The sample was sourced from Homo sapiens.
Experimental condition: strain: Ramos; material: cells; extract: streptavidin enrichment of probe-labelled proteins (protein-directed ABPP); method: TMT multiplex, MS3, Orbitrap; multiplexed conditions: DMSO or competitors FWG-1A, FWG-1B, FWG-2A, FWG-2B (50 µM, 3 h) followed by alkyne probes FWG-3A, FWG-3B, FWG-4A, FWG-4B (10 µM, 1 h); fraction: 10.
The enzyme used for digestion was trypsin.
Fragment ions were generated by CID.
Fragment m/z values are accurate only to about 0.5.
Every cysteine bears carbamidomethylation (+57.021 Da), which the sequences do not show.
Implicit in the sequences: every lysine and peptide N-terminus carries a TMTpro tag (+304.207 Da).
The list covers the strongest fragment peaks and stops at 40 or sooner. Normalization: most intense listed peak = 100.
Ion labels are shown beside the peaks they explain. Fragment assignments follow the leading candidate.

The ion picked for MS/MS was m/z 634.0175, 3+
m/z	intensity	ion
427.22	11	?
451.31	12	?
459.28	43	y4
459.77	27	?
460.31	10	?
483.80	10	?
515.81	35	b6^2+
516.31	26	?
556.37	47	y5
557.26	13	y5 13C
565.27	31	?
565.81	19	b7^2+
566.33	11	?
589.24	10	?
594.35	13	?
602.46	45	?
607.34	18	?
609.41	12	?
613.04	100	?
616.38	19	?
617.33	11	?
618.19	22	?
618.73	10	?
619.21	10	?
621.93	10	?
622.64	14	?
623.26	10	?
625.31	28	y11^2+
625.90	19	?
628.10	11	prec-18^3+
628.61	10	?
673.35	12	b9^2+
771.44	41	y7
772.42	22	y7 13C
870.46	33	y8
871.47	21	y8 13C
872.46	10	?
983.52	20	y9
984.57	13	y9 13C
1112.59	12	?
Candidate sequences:
  M(+15.99)LSHQLVSQPGLNR 99%
Modified residues: oxidation on M1; Molecular formula: C75[13C]7H139N23[15N]2O24S; Theoretical neutral mass: 1899.0321 Da; Precursor error: -0.8 ppm; Intensity explained: 42%; Backbone bonds with an ion: 6 of 13; Protein's organism: Homo sapiens; Order taken from the database: M1-S3, H4-Q5, S8-Q9, G11-R14